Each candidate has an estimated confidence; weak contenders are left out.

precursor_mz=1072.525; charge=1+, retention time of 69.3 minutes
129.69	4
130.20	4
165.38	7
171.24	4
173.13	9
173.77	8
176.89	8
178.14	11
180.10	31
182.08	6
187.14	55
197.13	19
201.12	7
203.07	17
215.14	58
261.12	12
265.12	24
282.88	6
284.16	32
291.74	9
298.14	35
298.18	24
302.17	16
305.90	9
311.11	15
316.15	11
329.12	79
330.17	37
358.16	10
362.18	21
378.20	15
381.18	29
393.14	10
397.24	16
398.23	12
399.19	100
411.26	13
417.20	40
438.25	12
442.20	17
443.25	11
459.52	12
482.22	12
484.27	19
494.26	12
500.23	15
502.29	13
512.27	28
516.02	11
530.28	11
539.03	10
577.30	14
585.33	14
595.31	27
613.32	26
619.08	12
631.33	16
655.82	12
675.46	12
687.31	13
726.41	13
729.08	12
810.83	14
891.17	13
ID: TLDSITLM[+15.9949]Y
Confidence in the match: 99%
Modified residues: oxidation on M8 | Chemical formula: C47H77N9O17S | Calculated monoisotopic mass: 1071.5158 Da | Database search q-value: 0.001 | Observed mass: 1071.518 Da
Labelled peaks: 182.08 = y1+ | 329.12 = y2+ | 442.20 = y3+ | 215.14 = b2+ | 330.17 = b3+ | 417.20 = b4+ | 530.28 = b5+ | 631.33 = b6+ | 265.12 = y2-CH4SO+ | 311.11 = y2-H2O+ | 378.20 = y3-CH4SO+ | 399.19 = b4-H2O+ | 512.27 = b5-H2O+ | 613.32 = b6-H2O+ | 187.14 = a2+ | 302.17 = a3+ | 502.29 = a5+ | 173.13 = internal SI-CO | 201.12 = internal SI | 203.07 = internal DS | 261.12 = internal LM[+15.9949] | 298.14 = internal LDS-H2O | 316.15 = internal LDS | 362.18 = internal TLM[+15.9949]

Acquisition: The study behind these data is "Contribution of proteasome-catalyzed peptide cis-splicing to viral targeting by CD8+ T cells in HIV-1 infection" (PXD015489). Origin (species): Homo sapiens. Recorded for this sample: strain: C8166; material: T cell line cells; treatment: HIV-1 IIIB infection; extract: HLA class I-bound peptides (W6/32 immunoprecipitation). Protease treatment was omitted before the peptides were measured. Spectra from Orbitrap Fusion Lumos.